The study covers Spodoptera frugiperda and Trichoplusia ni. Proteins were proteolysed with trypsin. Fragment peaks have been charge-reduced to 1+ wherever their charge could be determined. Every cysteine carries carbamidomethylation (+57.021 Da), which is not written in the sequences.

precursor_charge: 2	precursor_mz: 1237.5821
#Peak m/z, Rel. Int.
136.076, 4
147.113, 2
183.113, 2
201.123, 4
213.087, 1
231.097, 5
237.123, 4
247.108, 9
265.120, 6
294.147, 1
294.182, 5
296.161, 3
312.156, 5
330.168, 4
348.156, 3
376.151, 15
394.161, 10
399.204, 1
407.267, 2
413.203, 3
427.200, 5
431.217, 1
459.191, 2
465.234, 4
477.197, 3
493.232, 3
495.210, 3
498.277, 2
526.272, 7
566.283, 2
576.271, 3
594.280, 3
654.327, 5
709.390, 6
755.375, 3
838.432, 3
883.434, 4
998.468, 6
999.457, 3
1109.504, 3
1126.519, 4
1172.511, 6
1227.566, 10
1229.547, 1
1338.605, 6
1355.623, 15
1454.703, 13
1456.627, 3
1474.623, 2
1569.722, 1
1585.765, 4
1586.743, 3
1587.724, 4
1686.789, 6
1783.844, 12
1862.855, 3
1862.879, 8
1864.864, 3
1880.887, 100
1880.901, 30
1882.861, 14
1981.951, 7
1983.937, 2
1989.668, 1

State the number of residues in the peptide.
Residues: 22.

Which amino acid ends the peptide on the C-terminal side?
K = lysine.

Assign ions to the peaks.
y1 +K 147.113 | y2 +F 294.182 | y3 +L 407.267 | y7 709.390 | y8 +E 838.432 | y9 +C 998.468 | y10 +Q 1126.519 | y11 +T 1227.566 | y12 +Q 1355.623 | y13 +V 1454.703 | y14 +M 1585.765 | y15 +T 1686.789 | y16 +P 1783.844 | y17 +P 1880.887 | y18 +T 1981.951 | b2 +YT 265.120 | b3 +E 394.161 | b4 +V 493.232 | b5 +T 594.280 | y10-NH3 1109.504 | y12-NH3 1338.605 | y17-H2O 1862.879 | b2-H2O 247.108 | b3-H2O 376.151 | b5-H2O 576.271 | a2 237.123 | a4 465.234 | a5 566.283 | int. VT-H2O 183.113 | int. VT 201.123 | int. TE-H2O 213.087 | int. TE 231.097 | int. TPP 296.161 | int. TEV-H2O 312.156 | int. TEV 330.168 | int. PPTM 427.200 | int. TEVT 431.217 | int. PPTMV 526.272 | int. PPTMVQ 654.327 | Imm-Y 136.076

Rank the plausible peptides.
YTEVTPPTMVQTQCEGGSTLFK
How sure: 99%
Other contenders: none

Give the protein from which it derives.
Asparagine--tRNA ligase, cytoplasmic (LOC113503013, A0A7E5WIQ6, Trichoplusia ni), residues 271 to 292.

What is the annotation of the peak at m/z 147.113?
At m/z 147.113: y1, corresponding to the last residue (K), charge 1+.